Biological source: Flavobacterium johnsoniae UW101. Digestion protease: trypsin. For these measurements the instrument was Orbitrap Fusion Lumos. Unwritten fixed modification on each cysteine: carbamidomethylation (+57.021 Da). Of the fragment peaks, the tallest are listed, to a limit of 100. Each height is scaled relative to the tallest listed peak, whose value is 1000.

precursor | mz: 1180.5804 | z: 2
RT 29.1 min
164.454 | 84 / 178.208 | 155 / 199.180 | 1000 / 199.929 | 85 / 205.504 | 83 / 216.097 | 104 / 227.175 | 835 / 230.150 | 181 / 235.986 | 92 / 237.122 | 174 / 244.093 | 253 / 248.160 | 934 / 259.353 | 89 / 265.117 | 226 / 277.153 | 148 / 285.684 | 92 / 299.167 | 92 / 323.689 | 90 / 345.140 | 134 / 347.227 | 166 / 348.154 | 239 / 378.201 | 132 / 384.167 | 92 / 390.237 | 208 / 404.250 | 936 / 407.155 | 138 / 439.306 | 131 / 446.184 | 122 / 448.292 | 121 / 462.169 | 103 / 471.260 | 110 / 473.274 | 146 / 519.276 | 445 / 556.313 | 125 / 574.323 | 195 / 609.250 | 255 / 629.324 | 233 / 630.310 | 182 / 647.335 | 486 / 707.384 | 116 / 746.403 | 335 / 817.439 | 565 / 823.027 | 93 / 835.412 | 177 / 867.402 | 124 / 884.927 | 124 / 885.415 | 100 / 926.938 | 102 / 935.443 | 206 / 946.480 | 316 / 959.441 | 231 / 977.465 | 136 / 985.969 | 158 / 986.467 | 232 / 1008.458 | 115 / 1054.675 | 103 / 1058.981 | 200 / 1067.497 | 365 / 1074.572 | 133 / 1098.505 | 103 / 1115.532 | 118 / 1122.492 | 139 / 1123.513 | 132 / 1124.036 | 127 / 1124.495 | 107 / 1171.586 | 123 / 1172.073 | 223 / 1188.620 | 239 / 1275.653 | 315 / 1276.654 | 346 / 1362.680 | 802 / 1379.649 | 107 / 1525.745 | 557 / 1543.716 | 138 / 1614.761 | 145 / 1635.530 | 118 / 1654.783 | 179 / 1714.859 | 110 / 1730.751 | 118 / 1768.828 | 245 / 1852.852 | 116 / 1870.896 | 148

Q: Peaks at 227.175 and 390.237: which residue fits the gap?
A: Between the peaks lies a gap of 163.062, matching tyrosine (Y), for which the residue mass is 163.063.

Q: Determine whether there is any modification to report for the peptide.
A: No modification to report.

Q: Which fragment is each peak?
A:
248.16 y2 +TK
347.23 y3 +V
404.25 y4 +G
519.28 y5 +D
647.34 y6 +Q
746.40 y7 +V
817.44 y8 +A
946.48 y9 +E
1074.57 y10 +K
1188.62 y11 +N
1275.65 y12 +S
1362.68 y13 +S
1525.75 y14 +Y
1654.78 y15 +E
1768.83 y16 +N
935.44 y17++ +T
985.97 y18++ +T
1067.50 y19++ +Y
1124.04 y20++ +I
227.18 b2 +II
390.24 b3 +Y
835.41 b7
1543.72 b13
1614.76 b14 +A
230.15 y2-H2O
629.32 y6-H2O
630.31 y6-NH3
1852.85 y17-NH3
1058.98 y19-NH3++
1115.53 y20-NH3++
473.27 b4-H2O
574.32 b5-H2O
199.18 a2
1171.59 precursor-H2O++
1172.07 precursor-NH3++
216.10 TN internal
237.12 YT-CO internal
244.09 NE internal
265.12 YT internal
277.15 IY internal
345.14 TNE internal
378.20 IYT internal
407.16 NEY internal
446.18 TTNE internal
986.47 y18++ isotope
1276.65 y12 isotope

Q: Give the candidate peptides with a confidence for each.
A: IIYTTNEYSSNKEAVQDGVTK (0.99)

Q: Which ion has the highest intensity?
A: m/z: 199.180 | Ion: a2 | Description: the first 2 residues (II), charge 1+, minus CO

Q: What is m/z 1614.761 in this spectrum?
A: The annotation at m/z 1614.761 is b14, which stands for the first 14 residues (IIYTTNEYSSNKEA), charge 1+.